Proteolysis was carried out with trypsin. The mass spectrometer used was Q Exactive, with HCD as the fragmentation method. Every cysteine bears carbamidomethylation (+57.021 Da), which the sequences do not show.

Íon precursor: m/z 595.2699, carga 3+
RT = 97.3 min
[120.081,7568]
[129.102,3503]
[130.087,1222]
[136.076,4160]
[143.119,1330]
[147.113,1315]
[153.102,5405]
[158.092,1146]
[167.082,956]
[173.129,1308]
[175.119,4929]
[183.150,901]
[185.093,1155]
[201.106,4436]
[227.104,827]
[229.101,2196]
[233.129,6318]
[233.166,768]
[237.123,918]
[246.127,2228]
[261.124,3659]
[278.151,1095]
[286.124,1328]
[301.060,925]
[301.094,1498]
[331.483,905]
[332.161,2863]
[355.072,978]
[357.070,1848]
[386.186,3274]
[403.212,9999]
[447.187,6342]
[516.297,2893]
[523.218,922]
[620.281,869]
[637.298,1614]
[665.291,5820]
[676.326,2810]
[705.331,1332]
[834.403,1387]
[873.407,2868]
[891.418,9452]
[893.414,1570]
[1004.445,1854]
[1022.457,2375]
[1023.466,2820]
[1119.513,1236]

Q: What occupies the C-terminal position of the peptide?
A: R, that is, arginine.

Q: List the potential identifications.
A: PYADFAPMGGTCIPMR [0.99]

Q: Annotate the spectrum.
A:
120.08,immonium F
136.08,immonium Y
158.09,y1-NH3
175.12,y1
201.11,internal PM-CO
229.10,internal PM
233.13,a2
261.12,b2
286.12,internal PMG
332.16,b3
386.19,y3-NH3
403.21,y3
447.19,b4
516.30,y4
637.30,a6
665.29,b6
676.33,y5
834.40,y7
873.41,y8-H2O
891.42,y8
1004.45,y9-H2O
1022.46,y9
1023.47,y9 isotope
1119.51,y10

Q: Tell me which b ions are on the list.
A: b2, b3, b4 and b6.

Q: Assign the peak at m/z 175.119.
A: m/z 175.119 = y1; the last residue (R), charge 1+.

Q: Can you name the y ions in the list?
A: y1, y3, y4, y5, y7, y8, y9 and y10.